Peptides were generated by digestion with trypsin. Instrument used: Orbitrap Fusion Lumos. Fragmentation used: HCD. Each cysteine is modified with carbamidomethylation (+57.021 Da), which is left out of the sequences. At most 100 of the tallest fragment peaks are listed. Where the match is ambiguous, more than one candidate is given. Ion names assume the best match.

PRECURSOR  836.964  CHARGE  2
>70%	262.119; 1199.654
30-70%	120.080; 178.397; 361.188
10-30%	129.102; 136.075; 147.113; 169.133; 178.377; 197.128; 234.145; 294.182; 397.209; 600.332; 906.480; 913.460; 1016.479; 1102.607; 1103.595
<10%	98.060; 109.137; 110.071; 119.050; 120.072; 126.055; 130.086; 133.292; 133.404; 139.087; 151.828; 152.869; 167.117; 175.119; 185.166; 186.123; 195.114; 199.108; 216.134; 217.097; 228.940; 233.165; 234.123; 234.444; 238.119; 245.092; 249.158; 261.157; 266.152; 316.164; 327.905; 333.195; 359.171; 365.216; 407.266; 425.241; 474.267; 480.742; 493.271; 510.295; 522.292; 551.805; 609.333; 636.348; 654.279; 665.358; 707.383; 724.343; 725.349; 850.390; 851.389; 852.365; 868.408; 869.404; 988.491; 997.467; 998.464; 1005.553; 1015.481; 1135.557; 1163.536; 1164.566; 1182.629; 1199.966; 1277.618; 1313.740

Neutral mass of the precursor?
That works out to 1671.913 Da: (m/z − 1.00728) × 2.

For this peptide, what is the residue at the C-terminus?
That is arginine (R).

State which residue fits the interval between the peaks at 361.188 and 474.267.
The gap amounts to 113.079; the matching residue is leucine or isoleucine (L/I) at residue mass 113.084.

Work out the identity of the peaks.
175.119 [y1], 636.348 [y5], 707.383 [y6], 906.480 [y8], 1005.553 [y9], 1102.607 [y10], 551.805 [y10^2], 1199.654 [y11], 600.332 [y11^2], 262.119 [b2], 361.188 [b3], 474.267 [b4], 1182.629 [y11-NH3], 245.092 [b2-NH3], 234.123 [a2], 333.195 [a3], 167.117 [internal PP-CO], 169.133 [internal PV-CO], 195.114 [internal PP], 197.128 [internal PV], 294.182 [internal PPV], 407.266 [internal VIPP], 120.080 [immonium F]

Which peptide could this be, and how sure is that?
FNVIPPVAQATVNFR (0.99)

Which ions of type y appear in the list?
y1, y5, y6, y8, y9, y10 and y11.

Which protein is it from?
N-fatty-acyl-amino acid synthase/hydrolase PM20D1 (PM20D1, Q6GTS8), residues 349 to 363.

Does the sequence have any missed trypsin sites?
None present.